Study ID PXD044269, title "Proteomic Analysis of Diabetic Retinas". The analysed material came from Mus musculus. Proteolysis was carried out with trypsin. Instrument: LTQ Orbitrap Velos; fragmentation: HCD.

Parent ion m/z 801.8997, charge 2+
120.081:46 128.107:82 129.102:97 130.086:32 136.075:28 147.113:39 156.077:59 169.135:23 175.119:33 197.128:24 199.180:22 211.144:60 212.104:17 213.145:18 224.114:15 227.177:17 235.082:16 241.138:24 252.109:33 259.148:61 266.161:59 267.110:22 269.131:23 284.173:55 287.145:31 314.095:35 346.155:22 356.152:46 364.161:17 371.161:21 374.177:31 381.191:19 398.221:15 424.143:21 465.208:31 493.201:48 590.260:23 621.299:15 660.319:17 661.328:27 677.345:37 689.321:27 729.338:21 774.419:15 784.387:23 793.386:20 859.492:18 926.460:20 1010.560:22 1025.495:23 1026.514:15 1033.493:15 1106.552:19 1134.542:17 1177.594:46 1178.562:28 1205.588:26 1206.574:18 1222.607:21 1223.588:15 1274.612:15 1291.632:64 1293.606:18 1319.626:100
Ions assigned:
147.113  y1 +K
284.173  y2 +H
398.221  y3 +N
926.460  y8
287.145  b2 +[Delta:H(2)C(2)]-LM[Oxidation]
374.177  b3 +S
677.345  b5 +FR
1134.542  b9
1205.588  b10 +A
1319.626  b11 +N
660.319  b11^2
129.102  y1-H2O
130.086  y1-NH3
266.161  y2-H2O
381.191  y3-NH3
269.131  b2-H2O
259.148  a2
1106.552  a9
1177.594  a10
1291.632  a11
793.386  precursor-NH3^2
120.081  Imm-F
Match: [Delta:H(2)C(2)]-LM[Oxidation]SFRPIC[Carbamidomethyl]SANHK
Match confidence: 90%
Modified residues: an acetaldehyde adduct on the N-terminus, oxidation on M2 and carbamidomethylation on C8
Calculated mass: 1601.7807 Da
Backbone bonds with an ion: 7 of 12
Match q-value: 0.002
Organism: Mus musculus
Residues the ladder does not order: L1-M2, F4-R5, P6-S9